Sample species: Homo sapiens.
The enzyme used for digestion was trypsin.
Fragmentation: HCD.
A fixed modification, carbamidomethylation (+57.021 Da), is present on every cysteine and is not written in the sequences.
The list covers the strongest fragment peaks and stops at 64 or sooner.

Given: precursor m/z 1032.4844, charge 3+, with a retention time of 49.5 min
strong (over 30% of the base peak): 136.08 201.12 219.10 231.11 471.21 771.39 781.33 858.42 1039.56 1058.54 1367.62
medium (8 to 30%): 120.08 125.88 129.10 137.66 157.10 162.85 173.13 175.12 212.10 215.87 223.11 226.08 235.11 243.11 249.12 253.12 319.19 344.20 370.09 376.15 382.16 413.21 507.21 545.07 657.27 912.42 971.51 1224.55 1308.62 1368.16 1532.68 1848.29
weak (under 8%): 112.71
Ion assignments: immonium F 120.08; immonium Y 136.08; internal LS-CO 173.13; y1+ 175.12; internal LS 201.12; internal PN 212.10; b2-H2O+ 231.11; b2+ 249.12; b3-H2O+ 344.20; y6+ 771.39; y7+ 858.42; y8+ 971.51; y9+ 1058.54; y11+ 1308.62; y25++ 1367.62
Candidate sequences:
1. FTLPNAQDDDEGSNGILSYSLSPSQHFR | fairly high, 90%
Mods: none | Molecular formula: C134H199N37O48 | Calculated mass: 3094.4268 Da | Neutral mass: 3094.431 Da | Residues the ladder does not order: F1-T2, P4-L17, S18-Y19, P23-F27